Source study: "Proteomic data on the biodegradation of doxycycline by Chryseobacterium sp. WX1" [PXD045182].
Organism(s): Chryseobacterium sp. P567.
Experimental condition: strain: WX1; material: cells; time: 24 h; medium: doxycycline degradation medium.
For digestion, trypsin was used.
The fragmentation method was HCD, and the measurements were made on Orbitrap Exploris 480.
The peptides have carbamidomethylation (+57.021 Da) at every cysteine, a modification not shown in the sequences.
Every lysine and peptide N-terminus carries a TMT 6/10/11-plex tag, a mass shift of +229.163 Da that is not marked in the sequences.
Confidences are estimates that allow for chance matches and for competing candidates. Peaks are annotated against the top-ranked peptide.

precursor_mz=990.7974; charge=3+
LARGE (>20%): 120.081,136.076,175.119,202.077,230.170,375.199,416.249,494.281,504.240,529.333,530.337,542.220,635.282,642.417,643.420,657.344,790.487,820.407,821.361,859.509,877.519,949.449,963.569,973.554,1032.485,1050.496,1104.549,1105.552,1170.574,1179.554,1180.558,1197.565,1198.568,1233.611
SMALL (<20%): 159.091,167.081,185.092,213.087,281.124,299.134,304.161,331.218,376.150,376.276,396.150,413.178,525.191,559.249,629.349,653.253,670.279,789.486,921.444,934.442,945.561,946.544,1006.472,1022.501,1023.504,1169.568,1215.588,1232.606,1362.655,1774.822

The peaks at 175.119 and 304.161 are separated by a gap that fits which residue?
The match is glutamate (E): gap 129.042, residue mass 129.043.

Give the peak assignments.
120.08 (immonium F), 136.08 (immonium Y), 159.09 (immonium W), 167.08 (int(PS-H2O)), 175.12 (y1+), 185.09 (int(PS)), 230.17 (tag ion), 281.12 (int(PSN-H2O)), 299.13 (int(PSN)), 304.16 (y2+), 331.22 (b1+), 375.20 (y3+), 413.18 (int(PSNN)), 494.28 (b2+), 504.24 (y4+), 542.22 (int(PSNNE)), 629.35 (a3+), 635.28 (y5+), 657.34 (b3+), 670.28 (int(PSNNEQ)), 820.41 (b4+), 821.36 (y6+), 934.44 (y7+), 949.45 (b5+), 1022.50 (a6+), 1023.50 (a6+ isotope), 1032.49 (b6-H2O+), 1050.50 (b6+), 1104.55 (y9+), 1105.55 (y9+ isotope), 1169.57 (a7+), 1170.57 (a7+ isotope), 1179.55 (b7-H2O+), 1180.56 (b7-H2O+ isotope), 1197.57 (b7+), 1198.57 (b7+ isotope), 1215.59 (y10-NH3+), 1232.61 (y10+), 1233.61 (y10+ isotope)

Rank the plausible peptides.
TYYYETFPSNNEQLGLWMEAER (0.99)

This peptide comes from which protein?
Insulinase family protein (EU348_15445, A0A411DQ58, Chryseobacterium indologenes), residues 107 to 128; the same sequence is also encoded elsewhere (other genes: 3).

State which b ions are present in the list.
b1, b2, b3, b4, b5, b6 and b7.

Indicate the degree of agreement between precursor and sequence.
The error is -1.4 ppm, given a calculated m/z of 990.7988.

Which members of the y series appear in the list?
y1, y2, y3, y4, y5, y6, y7, y9 and y10.